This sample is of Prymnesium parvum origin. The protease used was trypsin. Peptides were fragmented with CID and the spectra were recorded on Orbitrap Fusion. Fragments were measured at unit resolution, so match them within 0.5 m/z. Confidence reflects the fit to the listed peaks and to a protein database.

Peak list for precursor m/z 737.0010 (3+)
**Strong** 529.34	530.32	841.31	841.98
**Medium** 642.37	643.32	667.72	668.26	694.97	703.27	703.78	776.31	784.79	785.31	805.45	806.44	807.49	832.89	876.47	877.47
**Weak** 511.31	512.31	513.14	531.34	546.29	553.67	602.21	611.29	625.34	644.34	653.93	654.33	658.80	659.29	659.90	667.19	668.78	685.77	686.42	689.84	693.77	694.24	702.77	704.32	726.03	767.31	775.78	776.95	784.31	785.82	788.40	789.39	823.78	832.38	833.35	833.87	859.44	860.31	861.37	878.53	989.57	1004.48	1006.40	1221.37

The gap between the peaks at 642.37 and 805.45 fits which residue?
The distance between the peaks is 163.08, which fits the residue mass of tyrosine (Y), 163.06.

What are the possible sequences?
HNMYSAGDETNLAYLPNNGK 99%

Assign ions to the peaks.
511.31 -> y5-H2O | 512.31 -> y5-NH3 | 513.14 -> y5-NH3 isotope | 529.34 -> y5 | 546.29 -> b4 | 625.34 -> y6-NH3 | 642.37 -> y6 | 667.19 -> b12^2+ or y12^2+ | 694.24 -> b13-H2O^2+ or b13-NH3^2+ | 703.27 -> b13^2+ | 784.79 -> b14^2+ | 788.40 -> y7-NH3 | 805.45 -> y7 | 832.89 -> y16^2+ | 841.31 -> b15^2+ | 876.47 -> y8 | 989.57 -> y9

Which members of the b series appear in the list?
b4, b13, b14 and b15.

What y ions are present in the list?
y5, y6, y7, y8, y9 and y16.

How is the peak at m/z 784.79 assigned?
m/z 784.79 corresponds to b14^2+, i.e. the first 14 residues (HNMYSAGDETNLAY), charge 2+.